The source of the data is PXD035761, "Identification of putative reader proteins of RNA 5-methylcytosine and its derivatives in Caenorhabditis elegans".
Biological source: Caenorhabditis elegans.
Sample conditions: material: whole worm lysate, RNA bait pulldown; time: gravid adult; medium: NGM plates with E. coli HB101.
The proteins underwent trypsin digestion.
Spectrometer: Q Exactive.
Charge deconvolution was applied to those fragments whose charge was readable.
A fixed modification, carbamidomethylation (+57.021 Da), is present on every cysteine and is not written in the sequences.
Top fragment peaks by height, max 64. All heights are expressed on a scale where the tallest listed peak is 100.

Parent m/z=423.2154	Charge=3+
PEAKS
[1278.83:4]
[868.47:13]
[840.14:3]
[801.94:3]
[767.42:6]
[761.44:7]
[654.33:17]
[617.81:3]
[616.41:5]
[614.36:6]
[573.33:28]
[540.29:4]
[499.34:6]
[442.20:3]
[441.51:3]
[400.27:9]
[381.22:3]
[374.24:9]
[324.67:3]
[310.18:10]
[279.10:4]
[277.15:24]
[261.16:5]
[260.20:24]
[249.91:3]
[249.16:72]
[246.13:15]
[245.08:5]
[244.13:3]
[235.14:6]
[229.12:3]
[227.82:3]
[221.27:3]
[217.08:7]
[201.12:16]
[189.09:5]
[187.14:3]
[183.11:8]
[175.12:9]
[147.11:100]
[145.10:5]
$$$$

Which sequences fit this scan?
VYDEFDVPRK (confidence 99%)

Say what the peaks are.
y1 147.11; y3 400.27; y4 499.34; y5 614.36; y6 761.44; y6²⁺ 381.22; a2 235.14